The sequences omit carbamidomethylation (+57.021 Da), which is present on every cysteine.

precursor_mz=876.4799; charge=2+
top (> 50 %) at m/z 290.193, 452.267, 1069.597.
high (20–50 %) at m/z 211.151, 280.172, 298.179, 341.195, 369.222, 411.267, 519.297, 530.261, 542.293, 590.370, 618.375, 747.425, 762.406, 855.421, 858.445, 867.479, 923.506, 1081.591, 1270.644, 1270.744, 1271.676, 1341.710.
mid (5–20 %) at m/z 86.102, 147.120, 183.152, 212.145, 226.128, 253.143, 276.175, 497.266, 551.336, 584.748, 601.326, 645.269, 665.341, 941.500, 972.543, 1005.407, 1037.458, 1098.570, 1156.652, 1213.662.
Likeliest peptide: SPLLAGGSPPQPVVPAHK
ID confidence: probable, 90%
PTMs: none
Calculated mass: 1750.9730 Da
Precursor mass error: -15.8 ppm
Bond coverage: 8 of 17
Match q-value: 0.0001
Protein match: Nucleoporin NUP35 (NUP35, Q8NFH5)
Residues: 66-83
Organism: Homo sapiens
Order not shown by the fragments: S1-L3, A5-G6, P10-V13, P15-K18
Assigned peaks: 298.179 b3; 411.267 b4; 452.267 y4; 519.297 internal-PPQPV; 551.336 y5; 762.406 b9-H2O; 867.479 prec-H2O++; 972.543 y9; 1069.597 y10; 1156.652 y11; 1213.662 y12; 1341.710 y14

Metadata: Species sampled: Homo sapiens. The proteins underwent trypsin digestion. Acquisition instrument: TripleTOF 5600.